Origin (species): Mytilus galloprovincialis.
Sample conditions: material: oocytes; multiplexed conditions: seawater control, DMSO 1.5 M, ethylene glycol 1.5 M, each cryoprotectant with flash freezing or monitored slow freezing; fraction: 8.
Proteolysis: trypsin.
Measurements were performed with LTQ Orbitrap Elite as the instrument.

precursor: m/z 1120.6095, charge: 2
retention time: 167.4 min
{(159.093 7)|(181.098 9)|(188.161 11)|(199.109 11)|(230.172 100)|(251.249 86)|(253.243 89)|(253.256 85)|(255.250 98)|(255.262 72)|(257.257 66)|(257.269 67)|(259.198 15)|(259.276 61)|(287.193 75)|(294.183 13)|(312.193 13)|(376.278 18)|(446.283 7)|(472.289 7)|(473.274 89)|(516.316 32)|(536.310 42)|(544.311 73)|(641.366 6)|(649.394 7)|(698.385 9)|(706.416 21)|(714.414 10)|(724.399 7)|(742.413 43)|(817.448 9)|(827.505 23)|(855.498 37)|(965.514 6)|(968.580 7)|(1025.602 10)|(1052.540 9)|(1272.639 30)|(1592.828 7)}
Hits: {"(+229.16)-GWAPTLIGYSMQGIC(+57.02)K(+229.16)": "confident"}
Modifications: a TMT 6/10/11-plex tag on the N-terminus, carbamidomethylation on C15 and a TMT 6/10/11-plex tag on K16
Chemical formula: C96[13C]8H164N22[15N]2O26S2
Precursor error: +6.5 ppm
Explained intensity: 51%
Cleavages seen: 14 of 15
Protein: Solute carrier family 25 (Mitochondrial phosphate transporter), member 3 (MGAL_10B006256, A0A8B6FIW7)
Location: 148-163
Protein's organism: Mytilus galloprovincialis
Residues the ladder does not order: M11-Q12
Fragment annotation: cleaved tag 230.17, b2 473.27, b1 287.19, b3 544.31, b5 742.41, y2 536.31, b6 855.50, a3 516.32, y9 1272.64, a6 827.51, y4 706.42, y1 376.28, a1 259.20, internal PTL 312.19, internal PTL-H2O 294.18, a5 714.41, b8 1025.60, y5-NH3 817.45, y7 1052.54, y3 649.39, b5-H2O 724.40, immonium W 159.09, b7 968.58, b4 641.37, y6 965.51